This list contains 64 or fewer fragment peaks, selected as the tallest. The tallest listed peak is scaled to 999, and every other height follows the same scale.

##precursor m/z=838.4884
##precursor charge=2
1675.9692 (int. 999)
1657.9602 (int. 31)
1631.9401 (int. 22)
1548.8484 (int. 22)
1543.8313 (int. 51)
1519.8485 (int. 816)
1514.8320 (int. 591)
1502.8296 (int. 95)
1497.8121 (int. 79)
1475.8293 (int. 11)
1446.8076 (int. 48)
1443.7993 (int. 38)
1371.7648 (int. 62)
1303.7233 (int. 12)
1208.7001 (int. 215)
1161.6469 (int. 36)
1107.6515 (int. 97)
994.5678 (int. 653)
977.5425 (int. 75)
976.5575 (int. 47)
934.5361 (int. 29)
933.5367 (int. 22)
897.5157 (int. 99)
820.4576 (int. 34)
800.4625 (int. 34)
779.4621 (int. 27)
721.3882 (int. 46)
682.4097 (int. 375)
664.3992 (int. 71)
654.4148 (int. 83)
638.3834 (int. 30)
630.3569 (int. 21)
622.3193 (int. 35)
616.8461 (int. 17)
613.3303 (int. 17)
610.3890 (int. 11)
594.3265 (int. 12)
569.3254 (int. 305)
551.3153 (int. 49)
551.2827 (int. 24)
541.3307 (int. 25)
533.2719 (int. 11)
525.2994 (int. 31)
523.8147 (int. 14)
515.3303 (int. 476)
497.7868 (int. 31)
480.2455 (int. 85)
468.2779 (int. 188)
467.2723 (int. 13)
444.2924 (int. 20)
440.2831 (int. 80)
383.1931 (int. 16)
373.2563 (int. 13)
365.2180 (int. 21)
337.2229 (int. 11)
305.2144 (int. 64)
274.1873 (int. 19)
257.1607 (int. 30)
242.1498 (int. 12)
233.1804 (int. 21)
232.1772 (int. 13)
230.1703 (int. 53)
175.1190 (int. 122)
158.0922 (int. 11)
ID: [TMTpro]-YTLPPGIDAAVVR (99%)
Modified residues: a TMTpro tag on the N-terminus
Chemical formula: C71[13C]7H127N17[15N]2O21
Calculated monoisotopic mass: 1674.9629 Da
Precursor mass error: -0.4 ppm
Cleavages seen: 12 of 12
Source protein: Heat shock protein beta-1 (LOC103056613, A0A9F2KV65)
Organism: Python bivittatus
Precursor neutral mass: 1674.962 Da
Annotated peaks:
m/z 175.1190: y1
m/z 274.1873: y2
m/z 373.2563: y3
m/z 444.2924: y4
m/z 515.3303: y5
m/z 630.3569: y6
m/z 800.4625: y8
m/z 897.5157: y9
m/z 994.5678: y10
m/z 497.7868: y10²⁺
m/z 1107.6515: y11
m/z 1208.7001: y12
m/z 468.2779: b1
m/z 569.3254: b2
m/z 682.4097: b3
m/z 779.4621: b4
m/z 933.5367: b6
m/z 1161.6469: b8
m/z 1303.7233: b10
m/z 158.0922: y1-NH3
m/z 257.1607: y2-NH3
m/z 613.3303: y6-NH3
m/z 976.5575: y10-H2O
m/z 977.5425: y10-NH3
m/z 551.3153: b2-H2O
m/z 664.3992: b3-H2O
m/z 440.2831: a1
m/z 541.3307: a2
m/z 654.4148: a3
m/z 1675.9692: precursor
m/z 242.1498: internal AAV
m/z 365.2180: internal LPPG
m/z 383.1931: internal PGID
m/z 480.2455: internal PPGID
m/z 551.2827: internal PPGIDA
m/z 305.2144: tag ion

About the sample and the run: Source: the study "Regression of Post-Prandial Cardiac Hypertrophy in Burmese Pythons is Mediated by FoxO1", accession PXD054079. In terms of species, the sample is from Python bivittatus. Experimental condition: material: heart ventricle tissue; mixed: pooled feeding timepoints (TMT multiplex). Digest: trypsin. These spectra were measured on Q Exactive HF-X. Where isotope peaks gave a fragment's charge, it was converted to its singly charged m/z.